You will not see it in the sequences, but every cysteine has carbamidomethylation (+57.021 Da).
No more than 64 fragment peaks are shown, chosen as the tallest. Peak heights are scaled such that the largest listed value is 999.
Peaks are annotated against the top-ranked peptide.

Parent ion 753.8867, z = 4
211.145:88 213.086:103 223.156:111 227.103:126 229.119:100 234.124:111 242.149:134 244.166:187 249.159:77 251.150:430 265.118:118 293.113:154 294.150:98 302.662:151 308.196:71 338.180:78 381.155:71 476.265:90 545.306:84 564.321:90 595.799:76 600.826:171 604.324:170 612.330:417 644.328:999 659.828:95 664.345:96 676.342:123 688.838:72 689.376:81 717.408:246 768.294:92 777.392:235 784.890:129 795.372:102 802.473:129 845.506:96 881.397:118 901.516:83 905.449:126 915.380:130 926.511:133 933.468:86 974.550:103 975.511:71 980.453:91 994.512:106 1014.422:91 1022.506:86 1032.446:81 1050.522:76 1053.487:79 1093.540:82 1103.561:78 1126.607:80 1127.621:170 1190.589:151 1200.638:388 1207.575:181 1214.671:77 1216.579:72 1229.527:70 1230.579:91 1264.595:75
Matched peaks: a2 (223.16), b2 (251.15), y5-NH3 2+ (294.15), y5 2+ (302.66), b3 (338.18), y4 (476.27), y10 2+ (600.83), y5 (604.32), y6 (717.41), b14 2+ (784.89), y7 (845.51), y8 (974.55), y10 (1200.64)
Sequence: LHSIQLLTHHDSADMLPEEKLQAVMR
Chance of being right: 90%
PTMs: none
Chemical formula: C130H214N38O40S2
Calculated mass: 3011.5321 Da
Precursor error: -4.8 ppm
Backbone bonds with an ion: 9 of 25
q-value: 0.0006
Protein match: GCS light chain (EmuJ_000887650, A0A068YG87)
Protein positions: 210-235
Protein's organism: Echinococcus multilocularis
Measured neutral mass: 3011.518 Da
Apparently also in the isolation window: IFCCHGGLSPDLQTMEQIR, charge 3, m/z 754.69; its peaks: y4 (545.31), y5 (676.34), y6 (777.39), y7 (905.45), b9 (1032.45)

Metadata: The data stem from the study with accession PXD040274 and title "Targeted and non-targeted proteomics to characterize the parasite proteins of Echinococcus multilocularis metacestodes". Organism: Echinococcus multilocularis. The study characterises the proteome of in vitro grown Echinococcus multilocularis metacestodes, comparing vesicle tissue, vesicle fluid and conditioned culture medium, plus vesicle fluid from infected mice, and uses targeted proteomics to follow uptake of HA-tagged antigen B subunits. The peptides come from proteins digested with trypsin. Fragmentation was carried out by HCD.